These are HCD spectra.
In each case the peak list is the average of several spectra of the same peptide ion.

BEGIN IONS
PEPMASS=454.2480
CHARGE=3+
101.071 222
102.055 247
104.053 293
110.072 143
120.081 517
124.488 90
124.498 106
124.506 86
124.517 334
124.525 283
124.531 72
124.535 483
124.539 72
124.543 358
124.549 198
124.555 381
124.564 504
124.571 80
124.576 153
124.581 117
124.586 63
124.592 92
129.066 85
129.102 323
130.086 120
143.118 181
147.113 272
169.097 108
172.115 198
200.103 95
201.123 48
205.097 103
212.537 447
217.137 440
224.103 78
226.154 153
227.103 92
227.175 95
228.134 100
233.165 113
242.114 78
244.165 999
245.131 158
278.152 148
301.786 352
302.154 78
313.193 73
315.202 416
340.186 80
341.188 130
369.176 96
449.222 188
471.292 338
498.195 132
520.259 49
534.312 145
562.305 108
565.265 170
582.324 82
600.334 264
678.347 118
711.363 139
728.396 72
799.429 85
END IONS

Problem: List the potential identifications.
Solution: MLFGLAQEGVAPK, probability 99%

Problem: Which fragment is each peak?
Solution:
imm. Q: 101.071
imm. E: 102.055
imm. M: 104.053
imm. F: 120.081
y_1-H2O: 129.102
y_1-NH3: 130.086
y_1: 147.113
a_2: 217.137
y_2-H2O: 226.154
GVA internal: 228.134
y_2: 244.165
b_2: 245.131
y_3: 315.202
b_4: 449.222
y_5: 471.292
a_5: 534.312
b_5: 562.305
y_6-H2O: 582.324
y_6: 600.334
y_7-NH3: 711.363
y_7: 728.396
y_8: 799.429

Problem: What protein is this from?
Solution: D-serine/D-alanine/glycine transporter (cycA, P0AAE0), residues 321 to 333.

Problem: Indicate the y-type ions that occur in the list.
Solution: y1, y2, y3, y5, y6, y7 and y8.

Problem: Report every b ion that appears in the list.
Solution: b2, b4 and b5.